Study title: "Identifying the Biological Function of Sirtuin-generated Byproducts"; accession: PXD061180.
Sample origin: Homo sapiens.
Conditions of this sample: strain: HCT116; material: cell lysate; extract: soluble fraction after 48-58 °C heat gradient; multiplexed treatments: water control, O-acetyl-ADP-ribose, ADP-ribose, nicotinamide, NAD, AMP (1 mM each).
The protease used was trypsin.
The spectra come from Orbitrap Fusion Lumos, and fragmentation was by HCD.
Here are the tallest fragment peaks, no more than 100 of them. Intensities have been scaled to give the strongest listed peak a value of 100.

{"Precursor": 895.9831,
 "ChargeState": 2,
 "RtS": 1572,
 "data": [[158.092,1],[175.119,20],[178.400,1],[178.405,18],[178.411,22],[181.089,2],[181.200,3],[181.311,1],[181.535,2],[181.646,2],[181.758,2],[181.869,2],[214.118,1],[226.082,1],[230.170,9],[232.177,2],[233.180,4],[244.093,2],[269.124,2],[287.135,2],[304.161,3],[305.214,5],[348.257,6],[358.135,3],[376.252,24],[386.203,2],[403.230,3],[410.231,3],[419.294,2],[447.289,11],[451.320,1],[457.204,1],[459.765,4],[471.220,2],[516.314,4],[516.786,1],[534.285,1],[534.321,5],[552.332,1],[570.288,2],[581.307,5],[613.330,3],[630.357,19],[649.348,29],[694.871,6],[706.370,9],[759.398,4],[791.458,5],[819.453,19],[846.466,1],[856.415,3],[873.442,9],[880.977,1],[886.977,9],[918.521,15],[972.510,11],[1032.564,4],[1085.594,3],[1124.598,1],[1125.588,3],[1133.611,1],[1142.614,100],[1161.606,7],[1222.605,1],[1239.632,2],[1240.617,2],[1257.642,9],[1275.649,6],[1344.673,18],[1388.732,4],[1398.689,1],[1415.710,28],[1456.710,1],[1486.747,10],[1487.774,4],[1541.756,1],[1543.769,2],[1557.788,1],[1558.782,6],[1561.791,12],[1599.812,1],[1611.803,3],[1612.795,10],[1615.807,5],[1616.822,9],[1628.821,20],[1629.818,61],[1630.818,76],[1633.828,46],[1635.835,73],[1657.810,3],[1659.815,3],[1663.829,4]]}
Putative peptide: (+304.21)-AASDGIVNENLVER, probability 99%
Mods: a TMTpro tag on the N-terminus
Chemical formula: C69[13C]7H128N20[15N]2O27
Monoisotopic mass: 1789.9495 Da
Intensity explained: 48%
Cleavages seen: 13 of 13
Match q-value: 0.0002
Precursor neutral mass: 1789.952 Da
Residues whose order the peaks leave open: none
Ion assignments: y1-17 158.092, y1 175.119, int(VN) 214.118, int(NE-18) 226.082, int(NE) 244.093, y2-17 287.135, y2 304.161, intact tag 305.214, a1 348.257, int(NEN) 358.135, b1 376.252, y3-17 386.203, y3 403.230, a2 419.294, b2 447.289, int(VNEN) 457.204, int(NENL) 471.220, y4 516.314, b3 534.321, y5-17 613.330, y5 630.357, b4 649.348, b5 706.370, y6 759.398, a6 791.458, b6 819.453, y7-17 856.415, y7 873.442, prec-18^2+ 886.977, b7 918.521, y8 972.510, b8 1032.564, y9 1085.594, y10-18 1124.598, y10-17 1125.588, a9 1133.611, y10 1142.614, b9 1161.606, y11-18 1239.632, y11-17 1240.617, y11 1257.642, b10 1275.649, y12 1344.673, b11 1388.732, y13-17 1398.689, y13 1415.710, b13-17 1599.812